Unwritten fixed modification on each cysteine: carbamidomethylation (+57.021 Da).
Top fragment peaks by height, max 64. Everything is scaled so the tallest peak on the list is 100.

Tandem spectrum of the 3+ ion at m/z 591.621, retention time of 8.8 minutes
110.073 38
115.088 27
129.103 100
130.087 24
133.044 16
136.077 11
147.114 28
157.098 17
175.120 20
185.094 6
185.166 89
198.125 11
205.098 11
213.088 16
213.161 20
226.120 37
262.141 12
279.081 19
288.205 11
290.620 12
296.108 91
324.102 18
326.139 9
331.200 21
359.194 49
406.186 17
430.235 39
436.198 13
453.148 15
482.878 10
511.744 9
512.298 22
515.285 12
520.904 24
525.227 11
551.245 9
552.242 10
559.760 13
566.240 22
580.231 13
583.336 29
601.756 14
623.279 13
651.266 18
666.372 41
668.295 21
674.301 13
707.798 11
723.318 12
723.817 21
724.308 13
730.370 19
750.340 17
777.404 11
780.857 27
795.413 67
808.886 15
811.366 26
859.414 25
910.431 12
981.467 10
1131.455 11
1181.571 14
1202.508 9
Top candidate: VLPQCGHAVHEDAPDK
Posterior probability: 99%
Modified residues: only the fixed ones; Formula: C75H117N23O25S; Calculated monoisotopic mass: 1771.8312 Da; Explained intensity: 45%; Cleavages seen: 11 of 15; Protein: Protein phosphatase methylesterase 1 (PPME1, Q9Y570); Stretches of unproven order: V1-L2, P3-Q4, C5-G6, E11-D12
Annotated peaks:
| m/z | ion |
|---|---|
| 147.11 | y1 |
| 262.14 | y2 |
| 359.19 | y3 |
| 430.24 | y4 |
| 674.30 | y6 |
| 811.37 | y7 |
| 406.19 | y7++ |
| 910.43 | y8 |
| 981.47 | y9 |
| 559.76 | y10++ |
| 668.30 | y12++ |
| 780.86 | y14++ |
| 520.90 | y14+++ |
| 213.16 | b2 |
| 129.10 | y1-H2O |
| 130.09 | y1-NH3 |
| 723.32 | y13-H2O++ |
| 723.82 | y13-NH3++ |
| 185.17 | a2 |
| 580.23 | int PQCGH |
| 651.27 | int PQCGHA |
| 110.07 | imm H |
| 133.04 | imm C(cam) |

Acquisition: The sample is from Homo sapiens. The sample: strain: SW480; material: colon carcinoma cells; treatment: KP1537; extract: cytoplasmic fraction; method: shotgun LC-MS/MS, Q Exactive. Fragmentation | HCD.